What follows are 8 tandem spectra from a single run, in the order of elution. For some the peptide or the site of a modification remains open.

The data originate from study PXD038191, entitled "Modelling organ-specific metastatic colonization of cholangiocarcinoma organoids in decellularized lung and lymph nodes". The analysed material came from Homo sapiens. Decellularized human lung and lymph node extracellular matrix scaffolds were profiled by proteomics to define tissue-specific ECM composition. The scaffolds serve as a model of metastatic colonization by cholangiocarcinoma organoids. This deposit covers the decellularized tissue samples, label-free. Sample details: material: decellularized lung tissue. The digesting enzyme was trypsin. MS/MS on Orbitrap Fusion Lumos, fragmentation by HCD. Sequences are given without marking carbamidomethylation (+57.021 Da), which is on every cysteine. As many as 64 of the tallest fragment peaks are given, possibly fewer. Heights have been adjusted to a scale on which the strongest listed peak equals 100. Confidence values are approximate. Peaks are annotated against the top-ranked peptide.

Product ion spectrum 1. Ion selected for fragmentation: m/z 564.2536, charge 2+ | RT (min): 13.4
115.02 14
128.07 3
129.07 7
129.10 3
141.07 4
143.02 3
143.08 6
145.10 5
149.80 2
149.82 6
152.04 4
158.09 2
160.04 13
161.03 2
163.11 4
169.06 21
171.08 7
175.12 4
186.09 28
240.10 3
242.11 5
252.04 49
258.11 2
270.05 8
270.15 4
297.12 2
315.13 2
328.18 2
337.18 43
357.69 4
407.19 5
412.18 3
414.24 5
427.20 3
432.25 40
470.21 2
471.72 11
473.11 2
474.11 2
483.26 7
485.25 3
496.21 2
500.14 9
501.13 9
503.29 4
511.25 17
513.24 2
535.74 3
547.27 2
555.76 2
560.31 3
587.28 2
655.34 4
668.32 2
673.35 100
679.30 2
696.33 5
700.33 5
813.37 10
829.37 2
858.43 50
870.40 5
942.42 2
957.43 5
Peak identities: 587.28 = y6 | 700.33 = y7 +P[+15.9949] | 813.37 = y8 +P[+15.9949] | 407.19 = y8^2+ | 870.40 = y9 +G | 957.43 = y10 +S | 535.74 = y11^2+ +P[+15.9949] | 171.08 = b2 +GP[+15.9949] | 258.11 = b3 +S | 315.13 = b4 +G | 129.10 = y1-18 | 427.20 = y9-17^2+ | 470.21 = y10-18^2+ | 240.10 = b3-18 | 297.12 = b4-18 | 143.08 = a2
Leading candidate: GP[+15.9949]SGP[+15.9949]P[+15.9949]GPDGNK, uncertain

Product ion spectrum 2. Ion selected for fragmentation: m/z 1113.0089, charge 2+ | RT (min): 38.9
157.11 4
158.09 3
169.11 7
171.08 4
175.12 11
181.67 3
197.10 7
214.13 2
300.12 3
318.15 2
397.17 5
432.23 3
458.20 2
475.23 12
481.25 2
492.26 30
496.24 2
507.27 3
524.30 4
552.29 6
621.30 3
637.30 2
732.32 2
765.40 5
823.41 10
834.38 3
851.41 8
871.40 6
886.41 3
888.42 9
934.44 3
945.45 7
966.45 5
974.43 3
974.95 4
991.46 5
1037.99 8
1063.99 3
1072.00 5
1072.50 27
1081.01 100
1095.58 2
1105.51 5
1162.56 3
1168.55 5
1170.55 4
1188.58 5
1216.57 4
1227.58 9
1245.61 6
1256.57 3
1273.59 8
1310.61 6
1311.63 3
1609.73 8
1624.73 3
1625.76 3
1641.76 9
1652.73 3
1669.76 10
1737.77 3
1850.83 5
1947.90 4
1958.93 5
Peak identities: 175.12 = y1 +R | 492.26 = y4 +P[+15.9949]GF | 621.30 = y5 +E | 888.42 = y8 +PP[+15.9949]G | 945.45 = y9 +G | 1170.55 = y11 +PQ | 1227.58 = y12 +G | 214.13 = b2 +RG | 481.25 = b5 +PP[+15.9949]G | 552.29 = b6 +A | 851.41 = b9 +P[+15.9949]GE | 157.11 = y1-18 | 158.09 = y1-17 | 475.23 = y4-17 | 871.40 = y8-17 | 1310.61 = y13-64 | 1609.73 = y16-64 | 1850.83 = y19-64 | 197.10 = b2-17 | 834.38 = b9-17 | 934.44 = b10-64 | 991.46 = b11-64 | 1216.57 = b13-64 | 1273.59 = b14-64 | 1669.76 = b18-64 | 524.30 = a6 | 823.41 = a9 | 1081.01 = precursor-64^2+ | 300.12 = internal-P[+15.9949]GE | 318.15 = internal-P[+15.9949]GF | 397.17 = internal-PP[+15.9949]GE
Leading candidate: RGPP[+15.9949]GAP[+15.9949]GEM[+15.9949]GPQGPP[+15.9949]GEP[+15.9949]GFR, favoured

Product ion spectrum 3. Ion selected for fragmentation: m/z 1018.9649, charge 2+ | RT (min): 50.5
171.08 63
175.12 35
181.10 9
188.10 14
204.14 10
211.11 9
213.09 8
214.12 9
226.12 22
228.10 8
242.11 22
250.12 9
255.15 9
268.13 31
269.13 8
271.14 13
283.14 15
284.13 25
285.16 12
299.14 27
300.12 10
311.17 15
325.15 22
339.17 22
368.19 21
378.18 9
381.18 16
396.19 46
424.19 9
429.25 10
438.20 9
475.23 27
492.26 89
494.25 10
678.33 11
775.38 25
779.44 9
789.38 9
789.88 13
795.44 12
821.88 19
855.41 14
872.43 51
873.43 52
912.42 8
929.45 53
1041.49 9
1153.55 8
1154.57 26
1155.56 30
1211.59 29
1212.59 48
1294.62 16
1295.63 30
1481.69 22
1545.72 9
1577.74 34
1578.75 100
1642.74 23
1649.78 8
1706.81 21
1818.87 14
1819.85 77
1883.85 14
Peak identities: 175.12 = y1 +R | 492.26 = y4 +P[+15.9949]GF | 678.33 = y6 +GE | 775.38 = y7 +P | 872.43 = y8 +P | 929.45 = y9 +G | 1154.57 = y11 +PQ | 1211.59 = y12 +G | 268.13 = b3 +GPP[+15.9949] | 325.15 = b4 +G | 396.19 = b5 +A | 475.23 = y4-17 | 855.41 = y8-17 | 912.42 = y9-17 | 250.12 = b3-18 | 378.18 = b5-18 | 368.19 = a5 | 242.11 = internal-P[+15.9949]GA | 283.14 = internal-GPQ | 284.13 = internal-PGE | 299.14 = internal-GAP[+15.9949]G | 300.12 = internal-P[+15.9949]GE | 339.17 = internal-PP[+15.9949]GA | 381.18 = internal-PPGE | 873.43 = y8 isotope | 1155.56 = y11 isotope
Leading candidate: GPP[+15.9949]GAP[+15.9949]GEMGPQGPPGEP[+15.9949]GFR, uncertain or GP[+15.9949]PGAP[+15.9949]GEMGPQGPPGEP[+15.9949]GFR, outside chance or GPP[+15.9949]GAPGEM[+15.9949]GPQGPPGEP[+15.9949]GFR, outside chance

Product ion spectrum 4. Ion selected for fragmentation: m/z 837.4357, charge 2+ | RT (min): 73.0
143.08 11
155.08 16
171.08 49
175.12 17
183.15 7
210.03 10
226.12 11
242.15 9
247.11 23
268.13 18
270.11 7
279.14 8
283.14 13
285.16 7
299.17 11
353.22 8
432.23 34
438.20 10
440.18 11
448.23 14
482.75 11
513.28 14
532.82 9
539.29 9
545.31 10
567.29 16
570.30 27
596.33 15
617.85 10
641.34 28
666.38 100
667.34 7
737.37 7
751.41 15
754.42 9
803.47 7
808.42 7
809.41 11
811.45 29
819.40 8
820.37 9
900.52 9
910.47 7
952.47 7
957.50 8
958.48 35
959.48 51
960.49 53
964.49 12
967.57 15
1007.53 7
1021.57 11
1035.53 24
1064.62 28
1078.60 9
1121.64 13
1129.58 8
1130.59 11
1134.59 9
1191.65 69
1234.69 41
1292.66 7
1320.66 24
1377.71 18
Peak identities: 432.23 = y4 | 545.31 = y5 +L | 967.57 = y9 | 1064.62 = y10 +P | 532.82 = y10^2+ | 1121.64 = y11 +G | 1234.69 = y12 +P[+15.9949] | 617.85 = y12^2+ | 666.38 = y13^2+ +P | 751.41 = y15^2+ +P[+15.9949]G | 440.18 = b5 | 268.13 = internal-P[+15.9949]GP | 438.20 = internal-P[+15.9949]GPP[+15.9949]G
Leading candidate: GDP[+15.9949]GPP[+15.9949]GPP[+15.9949]PVILPGMK, outside chance or GDP[+15.9949]GPP[+15.9949]GPPP[+15.9949]VILPGMK, outside chance or GDP[+15.9949]GPP[+15.9949]GPPPVILP[+15.9949]GMK, outside chance

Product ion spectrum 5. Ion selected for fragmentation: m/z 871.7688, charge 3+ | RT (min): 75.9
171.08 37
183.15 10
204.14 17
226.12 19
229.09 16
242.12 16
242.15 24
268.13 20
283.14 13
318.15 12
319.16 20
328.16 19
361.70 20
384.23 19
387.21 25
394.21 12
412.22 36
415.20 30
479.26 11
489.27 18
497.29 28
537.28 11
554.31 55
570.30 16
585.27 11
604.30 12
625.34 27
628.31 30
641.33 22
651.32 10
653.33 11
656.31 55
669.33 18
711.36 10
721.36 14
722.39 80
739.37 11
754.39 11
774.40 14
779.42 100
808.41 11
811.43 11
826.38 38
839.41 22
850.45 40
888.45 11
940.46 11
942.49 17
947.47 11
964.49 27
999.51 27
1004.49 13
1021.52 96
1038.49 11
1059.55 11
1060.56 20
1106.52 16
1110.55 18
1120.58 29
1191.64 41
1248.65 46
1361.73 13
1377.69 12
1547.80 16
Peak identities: 204.14 = y2 +GK | 319.16 = y3 +D | 489.27 = y5 +GL | 604.30 = y6 +D | 774.40 = y8 +GL | 942.49 = y10 +PA | 999.51 = y11 +G | 754.39 = y16^2+ | 242.12 = b3 +GPS | 412.22 = b5 +GL | 669.33 = b8 +P[+15.9949]GS | 1106.52 = b13 | 1110.55 = y12-17 | 1547.80 = y17-17 | 394.21 = b5-18 | 651.32 = b8-18 | 384.23 = a5
Leading candidate: GPSGLP[+15.9949]GSP[+15.9949]GPP[+15.9949]GPP[+15.9949]GIQGPAGLDGLDGK, outside chance

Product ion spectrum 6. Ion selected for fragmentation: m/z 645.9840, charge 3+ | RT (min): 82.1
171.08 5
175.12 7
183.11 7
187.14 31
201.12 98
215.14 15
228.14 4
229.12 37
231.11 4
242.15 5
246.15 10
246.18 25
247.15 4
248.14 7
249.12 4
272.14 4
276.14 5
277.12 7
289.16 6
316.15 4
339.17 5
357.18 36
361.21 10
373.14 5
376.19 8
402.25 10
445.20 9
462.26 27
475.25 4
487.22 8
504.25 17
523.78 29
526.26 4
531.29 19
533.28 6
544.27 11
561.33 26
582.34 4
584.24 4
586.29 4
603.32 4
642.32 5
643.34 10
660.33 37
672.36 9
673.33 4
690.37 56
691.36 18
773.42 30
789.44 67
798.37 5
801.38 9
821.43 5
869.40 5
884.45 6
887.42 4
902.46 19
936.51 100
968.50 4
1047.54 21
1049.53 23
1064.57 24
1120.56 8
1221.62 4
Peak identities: 175.12 = y1 +R | 289.16 = y2 +N | 402.25 = y3 +L | 531.29 = y4 +E | 660.33 = y5 +E | 773.42 = y6 +I | 902.46 = y7 +E | 1049.53 = y8 +F | 1120.56 = y9 +A | 1221.62 = y10 +T | 215.14 = b2 +TL | 887.42 = b9 | 272.14 = y2-17 | 642.32 = y5-18 | 884.45 = y7-18 | 798.37 = b8-18 | 869.40 = b9-18 | 187.14 = a2 | 242.15 = internal-LAG | 339.17 = internal-ELN-18 | 357.18 = internal-ELN | 373.14 = internal-ENQ[+0.9840]
Leading candidate: TLAGENQ[+0.9840]TAFEIEELNR, uncertain or TLAGEN[+0.9840]QTAFEIEELNR, uncertain
Protein's organism: Homo sapiens

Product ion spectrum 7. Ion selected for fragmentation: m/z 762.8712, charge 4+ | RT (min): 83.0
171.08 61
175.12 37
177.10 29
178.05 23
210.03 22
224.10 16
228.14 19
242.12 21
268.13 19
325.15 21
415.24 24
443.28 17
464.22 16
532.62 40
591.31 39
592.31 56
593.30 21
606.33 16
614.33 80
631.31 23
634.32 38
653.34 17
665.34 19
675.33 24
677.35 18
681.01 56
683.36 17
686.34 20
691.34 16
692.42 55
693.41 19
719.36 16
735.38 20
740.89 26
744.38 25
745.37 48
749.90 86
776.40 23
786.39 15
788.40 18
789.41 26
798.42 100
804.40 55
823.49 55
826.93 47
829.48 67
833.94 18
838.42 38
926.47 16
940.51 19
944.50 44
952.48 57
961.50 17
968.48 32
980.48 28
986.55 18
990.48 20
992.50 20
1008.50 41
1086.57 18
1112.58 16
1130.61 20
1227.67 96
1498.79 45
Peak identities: 175.12 = y1 +R | 692.42 = y6 | 829.48 = y7 +H | 415.24 = y7^2+ | 944.50 = y8 +D | 1130.61 = y10 +SV | 1227.67 = y11 +P | 614.33 = y11^2+ | 1498.79 = y14 +P[+15.9949]GT | 749.90 = y14^2+ | 798.42 = y15^2+ +P | 532.62 = y15^3+ | 826.93 = y16^2+ +G | 681.01 = y20^3+ | 1008.50 = b11 | 740.89 = y14-18^2+ | 789.41 = y15-18^2+ | 990.48 = b11-18 | 177.10 = a2 | 171.08 = internal-P[+15.9949]G | 268.13 = internal-P[+15.9949]GP | 325.15 = internal-GPP[+15.9949]G | 464.22 = internal-PPGPD
Leading candidate: GFP[+15.9949]GPPGPDGLP[+15.9949]GSMGPP[+15.9949]GTPSVDHGFLVTR, outside chance or GFPGPP[+15.9949]GPDGLP[+15.9949]GSMGPP[+15.9949]GTPSVDHGFLVTR, outside chance

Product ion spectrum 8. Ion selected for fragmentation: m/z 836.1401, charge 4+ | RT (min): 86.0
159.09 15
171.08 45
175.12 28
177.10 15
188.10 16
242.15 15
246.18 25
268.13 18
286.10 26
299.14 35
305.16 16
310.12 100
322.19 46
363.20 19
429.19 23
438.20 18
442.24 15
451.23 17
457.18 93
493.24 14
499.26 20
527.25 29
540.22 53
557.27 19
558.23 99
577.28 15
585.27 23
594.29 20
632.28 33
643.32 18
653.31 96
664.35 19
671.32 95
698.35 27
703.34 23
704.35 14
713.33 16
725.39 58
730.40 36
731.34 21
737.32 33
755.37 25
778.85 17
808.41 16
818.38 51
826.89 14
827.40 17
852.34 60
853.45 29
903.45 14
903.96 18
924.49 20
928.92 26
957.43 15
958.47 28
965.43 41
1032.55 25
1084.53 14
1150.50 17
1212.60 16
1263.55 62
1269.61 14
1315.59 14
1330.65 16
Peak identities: 246.18 = y2 +VK | 577.28 = y5 +DTD | 737.32 = y6 +C | 852.34 = y7 +D | 965.43 = y8 +I | 1150.50 = y10 +GQ | 1263.55 = y11 +P[+15.9949] | 632.28 = y11^2+ | 928.92 = y18^2+ | 957.43 = y19^2+ +G | 731.34 = b8 | 1315.59 = b14 | 713.33 = b8-18 | 177.10 = a2 | 703.34 = a8 | 242.15 = internal-AGL | 268.13 = internal-P[+15.9949]GP | 286.10 = internal-P[+15.9949]GD | 299.14 = internal-P[+15.9949]GQ | 438.20 = internal-P[+15.9949]GPP[+15.9949]G | 493.24 = internal-PP[+15.9949]GPAG | 527.25 = internal-P[+15.9949]GQID
Leading candidate: GFP[+15.9949]GDAGLP[+15.9949]GPP[+15.9949]GFLGPP[+15.9949]GPAGTP[+15.9949]GQIDCDTDVK, outside chance